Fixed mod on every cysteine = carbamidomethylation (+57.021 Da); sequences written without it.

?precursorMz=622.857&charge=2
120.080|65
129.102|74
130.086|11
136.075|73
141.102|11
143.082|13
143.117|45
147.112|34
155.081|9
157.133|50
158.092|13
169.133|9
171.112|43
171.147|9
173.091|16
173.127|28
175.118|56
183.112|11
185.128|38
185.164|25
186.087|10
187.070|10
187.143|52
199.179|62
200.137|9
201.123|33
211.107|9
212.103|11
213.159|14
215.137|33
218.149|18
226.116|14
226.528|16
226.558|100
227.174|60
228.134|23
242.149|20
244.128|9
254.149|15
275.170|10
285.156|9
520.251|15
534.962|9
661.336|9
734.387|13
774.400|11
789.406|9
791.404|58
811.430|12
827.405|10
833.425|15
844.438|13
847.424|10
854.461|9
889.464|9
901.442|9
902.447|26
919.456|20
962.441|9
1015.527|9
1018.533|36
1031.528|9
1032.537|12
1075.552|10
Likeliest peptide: IIVQGITGGMGAK, probability 0.99
Molecular formula: C54H97N15O16S
Calculated monoisotopic mass: 1243.6958 Da
Intensity explained: 33%
Cleavages seen: 8 of 12
Observed mass: 1243.699 Da
Fragment annotation:
120.080|65 <none>
129.102|74 <y1-H2O>
130.086|11 <y1-NH3>
136.075|73 <none>
141.102|11 <none>
143.082|13 <none>
143.117|45 <none>
147.112|34 <y1>
155.081|9 <none>
157.133|50 <none>
158.092|13 <none>
169.133|9 <none>
171.112|43 <none>
171.147|9 <none>
173.091|16 <none>
173.127|28 <none>
175.118|56 <none>
183.112|11 <none>
185.128|38 <none>
185.164|25 <none>
186.087|10 <none>
187.070|10 <none>
187.143|52 <none>
199.179|62 <a2>
200.137|9 <y2-H2O>
201.123|33 <y2-NH3>
211.107|9 <none>
212.103|11 <none>
213.159|14 <none>
215.137|33 <none>
218.149|18 <y2>
226.116|14 <none>
226.528|16 <none>
226.558|100 <none>
227.174|60 <b2>
228.134|23 <none>
242.149|20 <none>
244.128|9 <none>
254.149|15 <none>
275.170|10 <y3>
285.156|9 <int VQG>
520.251|15 <y6>
534.962|9 <none>
661.336|9 <none>
734.387|13 <y8>
774.400|11 <none>
789.406|9 <none>
791.404|58 <y9>
811.430|12 <none>
827.405|10 <none>
833.425|15 <none>
844.438|13 <none>
847.424|10 <none>
854.461|9 <none>
889.464|9 <none>
901.442|9 <y10-H2O>
902.447|26 <y10-NH3>
919.456|20 <y10>
962.441|9 <none>
1015.527|9 <none>
1018.533|36 <y11>
1031.528|9 <none>
1032.537|12 <none>
1075.552|10 <none>

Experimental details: Protein digestion was performed with trypsin. Setup: Orbitrap Exploris 480, HCD.